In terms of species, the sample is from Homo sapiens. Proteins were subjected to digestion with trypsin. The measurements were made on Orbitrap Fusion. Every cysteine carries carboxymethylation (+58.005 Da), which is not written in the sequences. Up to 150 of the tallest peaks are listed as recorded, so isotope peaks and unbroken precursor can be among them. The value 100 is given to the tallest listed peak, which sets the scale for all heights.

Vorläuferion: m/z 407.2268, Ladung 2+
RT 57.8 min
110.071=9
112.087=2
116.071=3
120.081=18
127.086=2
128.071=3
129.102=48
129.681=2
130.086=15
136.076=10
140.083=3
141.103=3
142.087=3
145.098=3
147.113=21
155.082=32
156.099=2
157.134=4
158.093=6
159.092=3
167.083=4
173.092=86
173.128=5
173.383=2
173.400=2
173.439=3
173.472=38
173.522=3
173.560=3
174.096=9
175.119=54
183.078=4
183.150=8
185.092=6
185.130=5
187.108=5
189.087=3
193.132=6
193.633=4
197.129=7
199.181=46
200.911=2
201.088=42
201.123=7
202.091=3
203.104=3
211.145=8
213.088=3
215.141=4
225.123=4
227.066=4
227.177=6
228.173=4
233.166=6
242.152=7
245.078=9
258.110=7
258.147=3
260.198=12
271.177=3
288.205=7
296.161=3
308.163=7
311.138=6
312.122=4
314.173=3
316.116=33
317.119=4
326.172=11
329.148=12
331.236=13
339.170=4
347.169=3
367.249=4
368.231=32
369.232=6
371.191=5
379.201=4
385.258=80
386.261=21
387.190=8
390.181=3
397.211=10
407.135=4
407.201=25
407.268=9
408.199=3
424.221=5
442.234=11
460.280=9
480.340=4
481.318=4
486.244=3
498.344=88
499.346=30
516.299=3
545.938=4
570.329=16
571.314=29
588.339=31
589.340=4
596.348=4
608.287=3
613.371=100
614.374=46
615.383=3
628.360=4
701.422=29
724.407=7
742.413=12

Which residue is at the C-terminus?
The residue is arginine (R).

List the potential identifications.
#1 AEDLPLR: firm, 98%

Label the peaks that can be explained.
112.087: immonium R-17, 158.093: y1-17, 173.092: a2, 175.119: y1, 183.078: b2-18, 183.150: LP-28 internal, 201.088: b2, 202.091: b2 isotope, 211.145: LP internal, 227.066: ED-18 internal, 245.078: ED internal, 271.177: y2-17, 288.205: y2, 316.116: b3, 317.119: b3 isotope, 326.172: DLP internal, 367.249: y3-18, 368.231: y3-17, 369.232: y3-17 isotope, 385.258: y3, 386.261: y3 isotope, 481.318: y4-17, 498.344: y4, 499.346: y4 isotope, 596.348: y5-17, 613.371: y5, 614.374: y5 isotope, 615.383: y5 2nd isotope, 724.407: y6-18, 742.413: y6

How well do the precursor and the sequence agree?
The error is -0.2 ppm, given a calculated m/z of 407.2269.

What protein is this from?
Extended synaptotagmin-1 (ESYT1, Q9BSJ8), residues 807 to 813 (shared; other genes: 1).

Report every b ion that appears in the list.
b2 and b3.

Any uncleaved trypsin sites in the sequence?
It has none.